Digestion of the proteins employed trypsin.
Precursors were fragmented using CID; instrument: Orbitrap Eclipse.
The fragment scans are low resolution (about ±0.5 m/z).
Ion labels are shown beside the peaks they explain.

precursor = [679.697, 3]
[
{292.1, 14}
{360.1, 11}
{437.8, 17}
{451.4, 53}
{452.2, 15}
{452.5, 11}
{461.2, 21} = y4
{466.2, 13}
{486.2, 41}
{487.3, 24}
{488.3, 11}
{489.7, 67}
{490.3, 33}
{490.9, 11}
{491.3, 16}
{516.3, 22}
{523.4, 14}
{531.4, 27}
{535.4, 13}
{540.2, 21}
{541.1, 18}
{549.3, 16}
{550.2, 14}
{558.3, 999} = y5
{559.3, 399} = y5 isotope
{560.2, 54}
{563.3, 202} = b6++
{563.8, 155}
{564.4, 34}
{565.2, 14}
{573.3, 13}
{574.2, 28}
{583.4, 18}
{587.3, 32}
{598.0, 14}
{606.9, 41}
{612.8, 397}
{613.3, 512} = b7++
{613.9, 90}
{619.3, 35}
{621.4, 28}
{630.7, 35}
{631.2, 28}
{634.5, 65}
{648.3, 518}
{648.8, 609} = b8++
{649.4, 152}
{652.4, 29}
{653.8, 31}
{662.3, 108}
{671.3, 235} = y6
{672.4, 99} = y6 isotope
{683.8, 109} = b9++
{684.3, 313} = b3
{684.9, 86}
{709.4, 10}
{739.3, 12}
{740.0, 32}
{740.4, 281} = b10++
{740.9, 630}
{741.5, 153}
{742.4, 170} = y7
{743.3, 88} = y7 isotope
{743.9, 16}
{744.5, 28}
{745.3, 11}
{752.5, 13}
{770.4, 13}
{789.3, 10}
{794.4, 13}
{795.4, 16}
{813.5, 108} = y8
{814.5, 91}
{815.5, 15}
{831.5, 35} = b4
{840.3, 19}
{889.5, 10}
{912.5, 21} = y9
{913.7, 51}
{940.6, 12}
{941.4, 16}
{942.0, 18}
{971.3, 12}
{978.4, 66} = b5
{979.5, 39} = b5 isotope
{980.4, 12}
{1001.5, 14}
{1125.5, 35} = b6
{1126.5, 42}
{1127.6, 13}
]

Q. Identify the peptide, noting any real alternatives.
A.
1) (+304.21)-YDTFFFVAALPTGQR (almost certain)

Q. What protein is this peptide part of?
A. NTP pyrophosphohydrolase including oxidative damage repair enzyme (KY5_4336, A0A291QCZ6), residues 184 to 198.